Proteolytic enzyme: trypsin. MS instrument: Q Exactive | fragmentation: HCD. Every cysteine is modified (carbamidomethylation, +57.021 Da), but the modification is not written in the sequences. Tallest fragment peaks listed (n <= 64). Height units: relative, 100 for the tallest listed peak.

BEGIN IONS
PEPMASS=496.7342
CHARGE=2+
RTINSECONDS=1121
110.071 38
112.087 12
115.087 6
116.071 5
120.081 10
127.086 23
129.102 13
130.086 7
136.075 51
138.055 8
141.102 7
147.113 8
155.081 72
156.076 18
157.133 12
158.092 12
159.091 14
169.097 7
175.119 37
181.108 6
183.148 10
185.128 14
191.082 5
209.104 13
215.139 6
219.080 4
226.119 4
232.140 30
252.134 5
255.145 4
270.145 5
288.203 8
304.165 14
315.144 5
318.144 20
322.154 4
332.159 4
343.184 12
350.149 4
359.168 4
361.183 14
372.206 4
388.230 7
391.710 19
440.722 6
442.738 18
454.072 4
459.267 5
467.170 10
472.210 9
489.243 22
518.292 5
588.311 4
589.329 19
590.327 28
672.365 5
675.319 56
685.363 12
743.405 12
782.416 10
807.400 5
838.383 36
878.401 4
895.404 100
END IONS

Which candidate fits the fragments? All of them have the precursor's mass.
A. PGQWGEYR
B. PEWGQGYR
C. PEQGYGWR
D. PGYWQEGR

PGYWQEGR, choice D.

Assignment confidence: very strong
Interpreted peaks: 175.12: y1; 232.14: y2; 361.18: y3; 489.24: y4; 675.32: y5; 838.38: y6; 895.40: y7; 155.08: b2; 318.14: b3; 158.09: y1-NH3; 472.21: y4-NH3; 127.09: a2; 315.14: internal WQ; 322.15: internal YW-CO; 350.15: internal YW; 112.09: imm. R-NH3; 136.08: imm. Y; 159.09: imm. W